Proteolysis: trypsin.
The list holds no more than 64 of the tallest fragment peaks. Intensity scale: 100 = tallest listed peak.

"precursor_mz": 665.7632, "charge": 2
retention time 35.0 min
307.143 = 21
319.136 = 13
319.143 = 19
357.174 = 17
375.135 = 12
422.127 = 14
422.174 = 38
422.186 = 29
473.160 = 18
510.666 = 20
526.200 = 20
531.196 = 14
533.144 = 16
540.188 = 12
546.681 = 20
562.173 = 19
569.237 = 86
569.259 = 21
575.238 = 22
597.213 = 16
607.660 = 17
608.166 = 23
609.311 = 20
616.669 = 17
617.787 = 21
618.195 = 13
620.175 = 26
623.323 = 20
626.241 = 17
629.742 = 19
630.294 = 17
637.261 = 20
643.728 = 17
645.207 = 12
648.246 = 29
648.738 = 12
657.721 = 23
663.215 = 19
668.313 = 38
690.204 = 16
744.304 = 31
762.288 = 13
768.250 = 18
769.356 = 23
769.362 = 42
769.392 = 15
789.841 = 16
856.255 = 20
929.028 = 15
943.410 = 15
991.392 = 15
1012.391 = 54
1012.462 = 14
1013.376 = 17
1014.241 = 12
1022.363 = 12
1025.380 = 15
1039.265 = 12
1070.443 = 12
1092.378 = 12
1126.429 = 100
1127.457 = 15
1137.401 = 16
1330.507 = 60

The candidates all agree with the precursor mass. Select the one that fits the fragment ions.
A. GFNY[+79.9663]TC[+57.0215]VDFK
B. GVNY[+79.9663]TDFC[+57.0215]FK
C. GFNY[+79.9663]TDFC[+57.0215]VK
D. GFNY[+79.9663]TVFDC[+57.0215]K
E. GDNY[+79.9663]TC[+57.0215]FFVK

D, which is GFNY[+79.9663]TVFDC[+57.0215]K. b and y ions matched: 8 for A, 1 for B, 8 for C, 12 for D and 1 for E.

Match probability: 99%
Annotated peaks:
y2	307.143
b3	319.143
y3	422.174
b4	562.173
y4	569.237
y9^2	637.261
b5-H2O	645.207
b5	663.215
y5	668.313
b6	762.288
y6	769.356
y7	1012.391
y8	1126.429